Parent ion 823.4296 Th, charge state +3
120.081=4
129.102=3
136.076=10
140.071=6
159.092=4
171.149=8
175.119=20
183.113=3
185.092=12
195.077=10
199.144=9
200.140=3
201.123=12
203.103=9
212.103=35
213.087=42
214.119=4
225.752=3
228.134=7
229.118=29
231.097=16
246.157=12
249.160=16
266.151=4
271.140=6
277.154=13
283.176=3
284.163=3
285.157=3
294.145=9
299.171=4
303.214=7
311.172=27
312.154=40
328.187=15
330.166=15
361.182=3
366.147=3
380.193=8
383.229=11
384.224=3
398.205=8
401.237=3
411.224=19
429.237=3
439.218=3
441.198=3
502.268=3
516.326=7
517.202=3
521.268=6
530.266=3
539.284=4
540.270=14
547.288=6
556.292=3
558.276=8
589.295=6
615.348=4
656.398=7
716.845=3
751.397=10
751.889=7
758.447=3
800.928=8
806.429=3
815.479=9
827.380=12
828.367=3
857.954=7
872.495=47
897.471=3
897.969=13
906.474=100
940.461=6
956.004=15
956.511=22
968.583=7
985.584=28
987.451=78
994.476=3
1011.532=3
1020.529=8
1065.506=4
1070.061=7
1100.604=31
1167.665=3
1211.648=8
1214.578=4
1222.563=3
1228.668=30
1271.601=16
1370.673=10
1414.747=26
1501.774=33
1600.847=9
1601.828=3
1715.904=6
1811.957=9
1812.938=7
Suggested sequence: ETVVEVPNVSWQDIGGLENVKR
How sure: secure, 99%
Formula: C108H174N30O36
Monoisotopic mass: 2467.2707 Da
Mass error: -1.5 ppm
Share of listed intensity explained: 68%
Backbone bonds with an ion: 18 of 21
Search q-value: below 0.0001
Precursor neutral mass: 2467.267 Da
Fragment assignments: Imm-W at 159.09, internal VV-CO at 171.15, y1 at 175.12, internal TV-H2O at 183.11, internal VV at 199.14, internal TV at 201.12, a2 at 203.10, internal PN at 212.10, b2-H2O at 213.09, internal NV at 214.12, internal IGG at 228.13, internal VE at 229.12, b2 at 231.10, y2 at 303.21, internal VPN at 311.17, b3-H2O at 312.15, internal VVE at 328.19, b3 at 330.17, internal PNVS at 398.21, a4 at 401.24, b4-H2O at 411.22, b4 at 429.24, y4 at 516.33, internal SWQD at 517.20, b5-H2O at 540.27, b5 at 558.28, y13++ at 751.40, y6 at 758.45, y14++ at 800.93, y7 at 815.48, y15++ at 857.95, y8 at 872.50, y16-H2O++ at 897.47, y16-NH3++ at 897.97, y16++ at 906.47, y17++ at 956.00, y17++ iso1 at 956.51, y9 at 985.58, y18-H2O++ at 1011.53, y18++ at 1020.53, y19++ at 1070.06, y10 at 1100.60, y11-NH3 at 1211.65, y11 at 1228.67, y12 at 1414.75, y13 at 1501.77, y14 at 1600.85, y16 at 1811.96

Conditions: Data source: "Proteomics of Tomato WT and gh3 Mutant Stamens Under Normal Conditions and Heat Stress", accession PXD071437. The specimen is from Solanum lycopersicum. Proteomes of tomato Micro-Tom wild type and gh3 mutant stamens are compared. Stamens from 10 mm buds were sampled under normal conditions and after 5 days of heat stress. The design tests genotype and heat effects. Experimental condition: strain: Micro-Tom; material: stamens from 10 mm floral buds. Protease for the digest: trypsin. MS used: Q Exactive.